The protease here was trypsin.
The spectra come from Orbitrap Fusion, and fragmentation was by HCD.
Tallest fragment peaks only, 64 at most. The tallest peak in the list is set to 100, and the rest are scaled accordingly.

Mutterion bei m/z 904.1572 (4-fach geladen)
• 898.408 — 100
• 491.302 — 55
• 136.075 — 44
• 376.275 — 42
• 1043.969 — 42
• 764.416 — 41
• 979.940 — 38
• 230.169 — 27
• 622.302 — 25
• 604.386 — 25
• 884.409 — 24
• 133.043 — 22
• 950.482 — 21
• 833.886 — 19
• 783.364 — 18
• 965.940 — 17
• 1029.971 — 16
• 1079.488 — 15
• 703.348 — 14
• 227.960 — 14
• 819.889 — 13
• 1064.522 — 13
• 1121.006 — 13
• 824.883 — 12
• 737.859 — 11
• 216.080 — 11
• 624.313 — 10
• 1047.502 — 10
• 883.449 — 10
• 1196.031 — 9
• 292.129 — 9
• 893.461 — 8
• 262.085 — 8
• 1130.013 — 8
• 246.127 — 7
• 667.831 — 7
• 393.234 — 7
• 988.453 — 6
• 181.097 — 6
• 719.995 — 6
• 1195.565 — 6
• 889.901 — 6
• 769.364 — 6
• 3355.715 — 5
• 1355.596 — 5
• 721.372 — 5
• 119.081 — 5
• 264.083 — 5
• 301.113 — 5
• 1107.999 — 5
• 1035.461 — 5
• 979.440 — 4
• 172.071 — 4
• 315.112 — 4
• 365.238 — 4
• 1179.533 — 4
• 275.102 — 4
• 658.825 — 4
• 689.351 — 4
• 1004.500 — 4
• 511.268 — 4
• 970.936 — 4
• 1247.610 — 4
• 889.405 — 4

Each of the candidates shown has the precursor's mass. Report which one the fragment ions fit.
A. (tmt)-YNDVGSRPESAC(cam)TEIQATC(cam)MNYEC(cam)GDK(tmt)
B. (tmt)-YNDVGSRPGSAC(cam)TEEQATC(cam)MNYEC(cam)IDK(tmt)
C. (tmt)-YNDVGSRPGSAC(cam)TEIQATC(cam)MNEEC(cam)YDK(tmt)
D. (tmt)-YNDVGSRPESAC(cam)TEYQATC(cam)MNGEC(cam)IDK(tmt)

Pick D, (tmt)-YNDVGSRPESAC(cam)TEYQATC(cam)MNGEC(cam)IDK(tmt). Ion matches (b and y): 13 for A, 9 for B, 6 for C and 24 for D.

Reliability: near certain
Peaks accounted for: imm(C(cam)) = 133.043, imm(Y) = 136.075, int NG = 172.071, cleaved tag = 230.169, int C(cam)T = 262.085, int YQ = 292.129, int NGE = 301.113, a1 = 365.238, y1 = 376.275, b1 = 393.234, y2 = 491.302, b7^2 = 511.268, y3 = 604.386, b3 = 622.302, b9^2 = 624.313, b10-18^2 = 658.825, b10^2 = 667.831, b11^2 = 703.348, b4 = 721.372, y4 = 764.416, b12^2 = 783.364, b13-18^2 = 824.883, b13^2 = 833.886, b14-18^2 = 889.405, b14-17^2 = 889.901, y5 = 893.461, b14^2 = 898.408, y6 = 950.482, b15-18^2 = 970.936, b15^2 = 979.940, b7-17 = 1004.500, b16-17^2 = 1035.461, b16^2 = 1043.969, y7-17 = 1047.502, y7 = 1064.522, b17^2 = 1079.488, b18-18^2 = 1121.006, b18^2 = 1130.013, y8 = 1195.565, b9 = 1247.610, y9 = 1355.596